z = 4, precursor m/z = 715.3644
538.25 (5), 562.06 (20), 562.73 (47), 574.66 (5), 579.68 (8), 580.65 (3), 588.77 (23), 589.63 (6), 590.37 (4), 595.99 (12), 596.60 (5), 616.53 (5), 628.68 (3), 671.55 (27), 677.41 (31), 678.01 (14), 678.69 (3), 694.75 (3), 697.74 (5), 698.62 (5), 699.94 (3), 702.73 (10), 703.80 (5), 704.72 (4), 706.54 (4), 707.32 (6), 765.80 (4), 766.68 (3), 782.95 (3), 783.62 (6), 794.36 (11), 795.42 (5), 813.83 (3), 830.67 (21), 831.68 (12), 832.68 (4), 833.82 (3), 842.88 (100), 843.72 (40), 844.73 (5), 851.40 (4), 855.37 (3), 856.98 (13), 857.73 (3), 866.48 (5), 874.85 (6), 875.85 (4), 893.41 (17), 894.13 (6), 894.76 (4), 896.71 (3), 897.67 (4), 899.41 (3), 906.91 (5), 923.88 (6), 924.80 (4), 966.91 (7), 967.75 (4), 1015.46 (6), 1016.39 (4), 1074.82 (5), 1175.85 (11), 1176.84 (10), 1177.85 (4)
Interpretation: YQEKPALPFTPGGDFSGAVIEVGDHVK
Confidence in the match: 90%
Runners-up: none in contention
Modified residues: none
Elemental formula: C131H196N32O40
Precursor mass error: -0.1 ppm
Share of listed intensity explained: 49%
Residues whose order the peaks leave open: Y1-L7, P8-F9, G12-S16, G17-V19, E21-K27
Peaks accounted for:
538.25 5 unknown
562.06 20 unknown
562.73 47 y11++
574.66 5 unknown
579.68 8 unknown
580.65 3 unknown
588.77 23 b10++
589.63 6 unknown
590.37 4 unknown
595.99 12 y18+++
596.60 5 unknown
616.53 5 unknown
628.68 3 unknown
671.55 27 unknown
677.41 31 y20+++
678.01 14 unknown
678.69 3 unknown
694.75 3 unknown
697.74 5 unknown
698.62 5 unknown
699.94 3 unknown
702.73 10 unknown
703.80 5 unknown
704.72 4 unknown
706.54 4 unknown
707.32 6 unknown
765.80 4 unknown
766.68 3 unknown
782.95 3 unknown
783.62 6 y7
794.36 11 y16++
795.42 5 unknown
813.83 3 unknown
830.67 21 b7
831.68 12 b7 isotope
832.68 4 unknown
833.82 3 unknown
842.88 100 y17++
843.72 40 unknown
844.73 5 unknown
851.40 4 unknown
855.37 3 unknown
856.98 13 unknown
857.73 3 unknown
866.48 5 unknown
874.85 6 unknown
875.85 4 unknown
893.41 17 y18++
894.13 6 unknown
894.76 4 unknown
896.71 3 y8
897.67 4 unknown
899.41 3 unknown
906.91 5 unknown
923.88 6 unknown
924.80 4 unknown
966.91 7 unknown
967.75 4 unknown
1015.46 6 unknown
1016.39 4 unknown
1074.82 5 b9
1175.85 11 b10
1176.84 10 b10 isotope
1177.85 4 unknown

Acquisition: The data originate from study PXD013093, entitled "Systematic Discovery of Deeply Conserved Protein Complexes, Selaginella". Derived from Selaginella moellendorffii. Conditions of this sample: run type: fraction series; material: green tissue; extract: native protein extract, size exclusion chromatography; fraction: SEC fraction 26. The proteins underwent trypsin digestion. Instrument = Orbitrap Fusion Lumos. The fragment scans are low resolution (about ±0.5 m/z).